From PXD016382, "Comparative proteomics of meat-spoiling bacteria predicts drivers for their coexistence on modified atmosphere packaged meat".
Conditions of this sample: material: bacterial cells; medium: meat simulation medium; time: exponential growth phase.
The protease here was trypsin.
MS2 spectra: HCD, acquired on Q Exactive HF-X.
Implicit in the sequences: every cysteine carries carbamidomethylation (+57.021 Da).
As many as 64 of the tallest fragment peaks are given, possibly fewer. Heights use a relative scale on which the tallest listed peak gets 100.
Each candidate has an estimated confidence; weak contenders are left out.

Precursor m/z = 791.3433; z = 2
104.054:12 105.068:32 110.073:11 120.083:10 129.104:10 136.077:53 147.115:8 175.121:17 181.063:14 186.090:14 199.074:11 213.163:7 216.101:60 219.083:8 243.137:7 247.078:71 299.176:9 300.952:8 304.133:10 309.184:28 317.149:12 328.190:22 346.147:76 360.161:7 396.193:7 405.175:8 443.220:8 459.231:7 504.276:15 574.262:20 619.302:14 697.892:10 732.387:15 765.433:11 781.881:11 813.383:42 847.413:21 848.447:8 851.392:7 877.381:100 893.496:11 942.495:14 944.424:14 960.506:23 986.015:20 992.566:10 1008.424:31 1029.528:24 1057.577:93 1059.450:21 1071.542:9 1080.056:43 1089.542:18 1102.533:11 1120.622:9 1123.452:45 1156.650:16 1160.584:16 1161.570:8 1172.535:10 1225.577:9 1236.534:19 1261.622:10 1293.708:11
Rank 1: MDVLDMPEEM[+15.9949]AER - 0.99
Theoretical neutral mass: 1580.6521 Da | Precursor mass error: +12.6 ppm | Bonds covered: 6 of 12 | From protein: Fe-S cluster assembly ATPase SufC (sufC, A0AAW9K147) | Protein's organism: Carnobacterium maltaromaticum
Peak annotations: 175.121 [y1], 877.381 [y7], 1008.424 [y8], 1123.452 [y9], 1236.534 [y10], 247.078 [b2], 346.147 [b3], 459.231 [b4], 574.262 [b5], 813.383 [y7-CH4SO], 944.424 [y8-CH4SO], 1059.450 [y9-CH4SO], 1172.535 [y10-CH4SO], 219.083 [a2], 328.190 [int(DVL)], 360.161 [int(LDM)], 443.220 [int(DVLD)], 104.054 [imm M]
Likely interfering peptide: GQLYQVQGSGIYLR [z=2] - 186.090 [b2], 299.176 [b3], 765.433 [y7], 893.496 [y8], 992.566 [y9], 1120.622 [y10]